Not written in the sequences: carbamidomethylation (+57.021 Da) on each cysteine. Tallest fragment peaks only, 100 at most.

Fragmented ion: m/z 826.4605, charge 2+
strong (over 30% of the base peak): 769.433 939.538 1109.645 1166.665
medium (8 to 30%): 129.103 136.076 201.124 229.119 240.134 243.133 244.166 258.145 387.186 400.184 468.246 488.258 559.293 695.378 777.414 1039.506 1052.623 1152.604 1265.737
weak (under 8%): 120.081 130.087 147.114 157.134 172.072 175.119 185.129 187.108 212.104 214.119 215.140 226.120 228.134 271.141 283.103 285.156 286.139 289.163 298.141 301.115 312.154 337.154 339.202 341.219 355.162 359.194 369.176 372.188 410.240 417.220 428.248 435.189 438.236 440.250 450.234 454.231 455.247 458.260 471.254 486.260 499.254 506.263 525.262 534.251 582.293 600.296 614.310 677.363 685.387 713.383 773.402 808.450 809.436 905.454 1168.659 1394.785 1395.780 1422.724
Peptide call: none found
Precursor neutral mass: 1650.906 Da

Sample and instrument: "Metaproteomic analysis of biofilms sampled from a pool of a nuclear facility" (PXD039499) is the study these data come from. Conditions of this sample: organism: biofilm bacterial community (Sphingomonas, Caulobacter, Acidovorax); material: biofilm scraped from pool wall; setting: storage pool for radioactive materials in a nuclear facility. Proteins were digested with trypsin. Mass spectrometer used: Q Exactive HF.